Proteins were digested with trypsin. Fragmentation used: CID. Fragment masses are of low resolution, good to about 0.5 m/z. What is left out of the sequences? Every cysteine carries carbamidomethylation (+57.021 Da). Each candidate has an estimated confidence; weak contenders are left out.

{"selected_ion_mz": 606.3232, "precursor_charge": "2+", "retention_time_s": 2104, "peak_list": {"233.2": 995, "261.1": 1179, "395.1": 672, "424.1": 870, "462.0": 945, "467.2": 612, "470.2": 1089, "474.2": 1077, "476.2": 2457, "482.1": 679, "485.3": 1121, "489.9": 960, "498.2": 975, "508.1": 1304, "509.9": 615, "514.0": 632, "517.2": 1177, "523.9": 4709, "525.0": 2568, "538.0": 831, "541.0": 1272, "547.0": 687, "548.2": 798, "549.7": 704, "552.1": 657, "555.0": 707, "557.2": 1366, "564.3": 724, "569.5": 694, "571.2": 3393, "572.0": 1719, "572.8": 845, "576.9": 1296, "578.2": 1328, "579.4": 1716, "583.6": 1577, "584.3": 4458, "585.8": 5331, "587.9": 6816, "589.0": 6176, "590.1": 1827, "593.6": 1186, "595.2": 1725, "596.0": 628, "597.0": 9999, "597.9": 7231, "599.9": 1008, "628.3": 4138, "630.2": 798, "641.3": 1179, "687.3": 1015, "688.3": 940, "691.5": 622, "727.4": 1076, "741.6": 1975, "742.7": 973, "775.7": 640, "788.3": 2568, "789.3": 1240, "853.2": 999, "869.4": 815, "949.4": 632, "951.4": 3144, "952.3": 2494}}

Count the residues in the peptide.
Residues: 13.

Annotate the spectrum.
467.2 = b6-H2O | 474.2 = y4 | 485.3 = b6 | 571.2 = y5 or y12 2+ | 584.3 = b7 | 597.0 = precursor-H2O 2+ | 628.3 = y6 | 641.3 = b8 | 727.4 = y7 | 869.4 = y9

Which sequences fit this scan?
1. AAAEAAVGPDLAR - 95%

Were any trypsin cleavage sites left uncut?
It has none.